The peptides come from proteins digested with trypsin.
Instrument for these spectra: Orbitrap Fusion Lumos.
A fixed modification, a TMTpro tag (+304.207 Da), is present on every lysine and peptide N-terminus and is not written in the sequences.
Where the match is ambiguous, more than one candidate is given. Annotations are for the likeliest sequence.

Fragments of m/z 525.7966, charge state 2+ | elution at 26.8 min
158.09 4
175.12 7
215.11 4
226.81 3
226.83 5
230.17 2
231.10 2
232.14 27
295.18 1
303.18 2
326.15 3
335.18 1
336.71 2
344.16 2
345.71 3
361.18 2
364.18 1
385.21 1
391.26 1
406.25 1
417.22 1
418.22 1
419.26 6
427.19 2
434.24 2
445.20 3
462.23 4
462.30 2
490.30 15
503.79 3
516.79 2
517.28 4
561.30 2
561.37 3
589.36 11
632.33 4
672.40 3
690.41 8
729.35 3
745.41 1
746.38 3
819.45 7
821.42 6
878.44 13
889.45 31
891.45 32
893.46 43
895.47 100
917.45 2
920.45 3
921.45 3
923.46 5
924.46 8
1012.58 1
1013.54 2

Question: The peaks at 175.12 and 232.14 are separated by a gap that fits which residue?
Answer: A difference of 57.02 is observed; it matches glycine (G), residue mass 57.02.

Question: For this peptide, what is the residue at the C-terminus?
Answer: Arginine [R].

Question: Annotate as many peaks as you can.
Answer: 175.12 y1 +R, 232.14 y2 +G, 361.18 y3 +E, 462.23 y4 +T, 561.30 y5 +V, 632.33 y6 +A, 419.26 b1 +N, 490.30 b2 +A, 589.36 b3 +V, 690.41 b4 +T, 819.45 b5 +E, 158.09 y1-NH3, 215.11 y2-NH3, 344.16 y3-NH3, 445.20 y4-NH3, 672.40 b4-H2O, 391.26 a1, 462.30 a2, 561.37 a3, 516.79 precursor-H2O(2+), 517.28 precursor-NH3(2+)

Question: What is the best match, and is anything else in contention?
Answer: NAVTEGR 0.99

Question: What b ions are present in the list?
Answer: b1, b2, b3, b4 and b5.

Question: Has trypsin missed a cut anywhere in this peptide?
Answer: There are none.

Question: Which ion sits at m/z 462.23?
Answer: Ion y4 is the peak at m/z 462.23: the last 4 residues (TEGR), charge 1+.